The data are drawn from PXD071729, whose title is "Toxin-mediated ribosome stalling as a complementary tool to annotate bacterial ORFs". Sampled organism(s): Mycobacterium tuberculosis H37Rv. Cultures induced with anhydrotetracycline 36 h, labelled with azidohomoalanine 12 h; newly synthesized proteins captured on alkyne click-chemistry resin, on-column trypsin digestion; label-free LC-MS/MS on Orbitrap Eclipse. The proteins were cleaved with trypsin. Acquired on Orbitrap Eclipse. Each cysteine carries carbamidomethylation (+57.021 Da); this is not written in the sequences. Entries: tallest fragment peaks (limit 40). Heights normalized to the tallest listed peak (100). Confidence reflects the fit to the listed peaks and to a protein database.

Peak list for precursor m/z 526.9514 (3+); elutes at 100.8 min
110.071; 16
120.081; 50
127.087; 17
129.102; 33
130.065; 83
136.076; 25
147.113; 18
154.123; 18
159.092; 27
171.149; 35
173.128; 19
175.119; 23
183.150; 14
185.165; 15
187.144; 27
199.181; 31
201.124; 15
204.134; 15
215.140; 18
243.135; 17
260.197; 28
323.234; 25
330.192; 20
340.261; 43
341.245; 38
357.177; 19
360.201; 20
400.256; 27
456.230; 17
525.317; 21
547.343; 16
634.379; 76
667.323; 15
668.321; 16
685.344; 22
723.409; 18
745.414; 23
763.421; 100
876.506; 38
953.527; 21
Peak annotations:
y1 +K 147.113
y2 +L 260.197
y3^2 +L 187.144
y5 +SS 547.343
y6 +S 634.379
y7 +E 763.421
y8 +L 876.506
y1-H2O 129.102
y7-H2O 745.414
imm W 159.092
Candidates:
- QSLSWTLESSSLLK (almost certain)
Modifications: none
Formula: C70H115N17O24
Mass error: +1.4 ppm
Matched intensity: 35%
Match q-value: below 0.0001
Protein match: Conserved protein TB16.3 (TB16.3, O53519)
Taxon: Mycobacterium tuberculosis
Observed mass: 1577.832 Da